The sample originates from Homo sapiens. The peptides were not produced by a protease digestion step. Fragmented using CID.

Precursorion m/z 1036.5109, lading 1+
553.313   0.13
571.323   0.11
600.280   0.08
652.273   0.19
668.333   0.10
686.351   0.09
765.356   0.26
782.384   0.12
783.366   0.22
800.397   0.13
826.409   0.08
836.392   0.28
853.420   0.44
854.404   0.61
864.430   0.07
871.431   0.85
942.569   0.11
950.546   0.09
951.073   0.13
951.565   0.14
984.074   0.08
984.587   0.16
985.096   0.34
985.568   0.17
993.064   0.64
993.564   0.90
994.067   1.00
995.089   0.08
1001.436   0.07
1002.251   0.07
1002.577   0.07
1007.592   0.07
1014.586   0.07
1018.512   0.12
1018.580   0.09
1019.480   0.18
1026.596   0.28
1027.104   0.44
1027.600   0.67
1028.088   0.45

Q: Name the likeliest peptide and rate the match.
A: ATVLWDNAF, probability 0.99

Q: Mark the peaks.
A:
  652.273 y5
  765.356 y6
  864.430 y7
  571.323 b5
  686.351 b6
  800.397 b7
  871.431 b8
  553.313 b5-H2O
  782.384 b7-H2O
  783.366 b7-NH3
  853.420 b8-H2O
  854.404 b8-NH3
  1019.480 precursor-NH3

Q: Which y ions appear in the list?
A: y5, y6 and y7.

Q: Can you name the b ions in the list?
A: b5, b6, b7 and b8.

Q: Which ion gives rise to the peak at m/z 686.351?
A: At m/z 686.351: b6, corresponding to the first 6 residues (ATVLWD), charge 1+.